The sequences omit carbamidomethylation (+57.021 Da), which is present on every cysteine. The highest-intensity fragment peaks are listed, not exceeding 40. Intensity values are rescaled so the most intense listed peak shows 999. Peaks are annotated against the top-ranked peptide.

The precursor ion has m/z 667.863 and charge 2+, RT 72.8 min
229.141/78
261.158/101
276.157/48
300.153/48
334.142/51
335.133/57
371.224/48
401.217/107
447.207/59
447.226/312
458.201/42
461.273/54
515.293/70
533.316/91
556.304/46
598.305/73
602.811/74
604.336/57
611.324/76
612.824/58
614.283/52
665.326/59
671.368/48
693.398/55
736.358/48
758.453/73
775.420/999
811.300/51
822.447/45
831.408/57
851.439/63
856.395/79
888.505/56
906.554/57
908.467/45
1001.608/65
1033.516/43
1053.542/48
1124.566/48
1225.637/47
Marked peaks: y7 at 775.420; y8 +L at 888.505; b3 +ADF at 334.142; b4 +L at 447.226
Sequences that fit:
- ADFLLPTSLETK (good, 90%)
Modified residues: none
Chemical formula: C61H99N13O20
Theoretical neutral mass: 1333.7129 Da
Intensity explained: 40%
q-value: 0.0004
Protein's organism: Flavobacterium johnsoniae

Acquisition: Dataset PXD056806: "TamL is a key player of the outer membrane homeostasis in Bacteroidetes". Derived from Flavobacterium johnsoniae. Recorded for this sample: medium: CYE medium. The peptides result from digestion with trypsin. Instrument = timsTOF Pro.